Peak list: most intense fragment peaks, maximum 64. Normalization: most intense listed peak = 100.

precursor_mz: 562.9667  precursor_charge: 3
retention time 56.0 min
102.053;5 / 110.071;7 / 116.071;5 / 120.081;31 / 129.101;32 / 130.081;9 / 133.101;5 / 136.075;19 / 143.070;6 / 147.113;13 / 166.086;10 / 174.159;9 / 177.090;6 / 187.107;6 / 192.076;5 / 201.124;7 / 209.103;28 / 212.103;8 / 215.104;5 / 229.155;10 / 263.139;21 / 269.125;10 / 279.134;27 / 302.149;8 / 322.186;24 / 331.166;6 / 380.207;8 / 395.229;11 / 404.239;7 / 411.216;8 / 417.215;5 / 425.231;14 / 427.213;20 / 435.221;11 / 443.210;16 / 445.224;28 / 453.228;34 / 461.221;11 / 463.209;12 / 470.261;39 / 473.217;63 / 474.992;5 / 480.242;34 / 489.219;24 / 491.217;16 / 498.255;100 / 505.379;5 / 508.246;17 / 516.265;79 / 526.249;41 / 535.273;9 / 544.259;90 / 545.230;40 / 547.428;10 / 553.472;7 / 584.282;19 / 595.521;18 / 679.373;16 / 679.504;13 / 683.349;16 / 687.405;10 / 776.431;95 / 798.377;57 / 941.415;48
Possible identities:
#1 AHLFDVDIPNGITFK | 99%
Elemental formula: C79H119N19O22
Cleavages seen: 9 of 14
Neutral mass: 1685.878 Da
Order not fixed by the main ion series: A1-H2, F4-D5, N10-I12, T13-F14
Annotation:
mz,ion
147.113,y(1) +K
395.229,y(3) +TF
679.373,y(6) +NGI
776.431,y(7) +P
209.103,b(2) +AH
322.186,b(3) +L
584.282,b(5) +FD
683.349,b(6) +V
798.377,b(7) +D
129.101,y(1)-H2O
380.207,y(7)-NH3++
269.125,int. PNG
443.210,int. DVDI
110.071,H immonium
120.081,F immonium

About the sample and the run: Digestion of the proteins employed trypsin.